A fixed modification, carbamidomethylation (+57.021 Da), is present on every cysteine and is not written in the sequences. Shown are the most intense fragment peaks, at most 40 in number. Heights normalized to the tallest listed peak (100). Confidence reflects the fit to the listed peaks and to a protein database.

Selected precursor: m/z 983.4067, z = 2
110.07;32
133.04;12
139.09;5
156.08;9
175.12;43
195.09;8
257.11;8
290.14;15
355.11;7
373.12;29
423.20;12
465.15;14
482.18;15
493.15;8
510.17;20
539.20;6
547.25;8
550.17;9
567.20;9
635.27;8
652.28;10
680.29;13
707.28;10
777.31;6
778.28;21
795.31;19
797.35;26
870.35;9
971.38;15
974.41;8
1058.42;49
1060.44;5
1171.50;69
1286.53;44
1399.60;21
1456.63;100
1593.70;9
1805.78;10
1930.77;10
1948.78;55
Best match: CPDHGLDLSTYCQEDR, 0.99
PTMs: only the fixed ones; Calculated mass: 1964.7993 Da; Explained intensity: 80%; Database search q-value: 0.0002; Precursor neutral mass: 1964.799 Da
Identified fragments:
110.07;32 "immonium H"
133.04;12 "a(1)"
139.09;5 "none"
156.08;9 "none"
175.12;43 "y(1)"
195.09;8 "int. HG"
257.11;8 "none"
290.14;15 "y(2)"
355.11;7 "b(3)-H2O"
373.12;29 "b(3)"
423.20;12 "int. DHGL"
465.15;14 "none"
482.18;15 "a(4)"
493.15;8 "none"
510.17;20 "b(4)"
539.20;6 "a(5)"
547.25;8 "y(4)"
550.17;9 "none"
567.20;9 "b(5)"
635.27;8 "none"
652.28;10 "a(6)"
680.29;13 "b(6)"
707.28;10 "y(5)"
777.31;6 "none"
778.28;21 "none"
795.31;19 "b(7)"
797.35;26 "y(13)^2"
870.35;9 "y(6)"
971.38;15 "y(7)"
974.41;8 "parent-H2O^2"
1058.42;49 "y(8)"
1060.44;5 "none"
1171.50;69 "y(9)"
1286.53;44 "y(10)"
1399.60;21 "y(11)"
1456.63;100 "y(12)"
1593.70;9 "y(13)"
1805.78;10 "y(15)"
1930.77;10 "none"
1948.78;55 "none"

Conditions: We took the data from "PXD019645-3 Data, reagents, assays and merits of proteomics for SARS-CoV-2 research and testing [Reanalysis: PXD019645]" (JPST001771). The sample: material: cells. The enzyme used for digestion was trypsin. Data acquired on Orbitrap Fusion Lumos.